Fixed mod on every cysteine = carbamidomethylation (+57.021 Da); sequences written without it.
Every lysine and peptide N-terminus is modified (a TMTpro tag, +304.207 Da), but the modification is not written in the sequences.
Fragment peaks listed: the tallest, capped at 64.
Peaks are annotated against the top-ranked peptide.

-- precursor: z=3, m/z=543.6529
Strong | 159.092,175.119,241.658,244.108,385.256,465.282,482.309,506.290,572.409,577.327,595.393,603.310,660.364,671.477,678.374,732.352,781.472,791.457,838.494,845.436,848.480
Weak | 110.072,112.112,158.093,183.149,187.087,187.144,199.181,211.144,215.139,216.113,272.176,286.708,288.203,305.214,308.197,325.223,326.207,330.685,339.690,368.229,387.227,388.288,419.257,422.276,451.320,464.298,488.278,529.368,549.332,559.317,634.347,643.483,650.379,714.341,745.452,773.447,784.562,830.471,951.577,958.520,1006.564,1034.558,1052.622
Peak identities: {"158.093": "y1-NH3", "159.092": "immonium W", "175.119": "y1", "183.149": "internal LP-CO", "187.144": "internal TL-CO", "211.144": "internal LP", "215.139": "internal TL", "216.113": "internal GW-CO", "241.658": "y4^2", "244.108": "internal GW", "288.203": "y2", "305.214": "whole tag", "308.197": "internal LPP", "368.229": "y3-NH3", "385.256": "y3", "419.257": "b1", "464.298": "y4-H2O", "465.282": "y4-NH3", "482.309": "y4", "488.278": "b2-H2O", "506.290": "b2", "549.332": "a3", "559.317": "b3-H2O", "577.327": "b3", "595.393": "y5", "650.379": "a4", "660.364": "b4-H2O", "678.374": "b4", "773.447": "b5-H2O", "781.472": "y6", "791.457": "b5", "830.471": "b6-H2O", "838.494": "y7", "848.480": "b6", "951.577": "y8", "1006.564": "a7", "1034.558": "b7", "1052.622": "y9"}
Leading candidate: NSATLGWLPPLR
Reliability: confident
Modified residues: only the fixed ones
Calculated monoisotopic mass: 1627.9371 Da
Mass error: -0.1 ppm
Share of listed intensity explained: 77%
Bond coverage: 11 of 11
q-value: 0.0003
Protein: Titin (TTN, A0A9F5I8Y1)
Protein positions: 18106-18117
Taxon: Python bivittatus

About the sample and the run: In terms of species, the sample is from Python bivittatus. The sample: material: heart ventricle tissue; mixed: pooled feeding timepoints (TMT multiplex). The protein sample was treated with trypsin for digestion. Instrument = Q Exactive HF-X. The software merged each recognised isotope cluster into one peak at charge 1.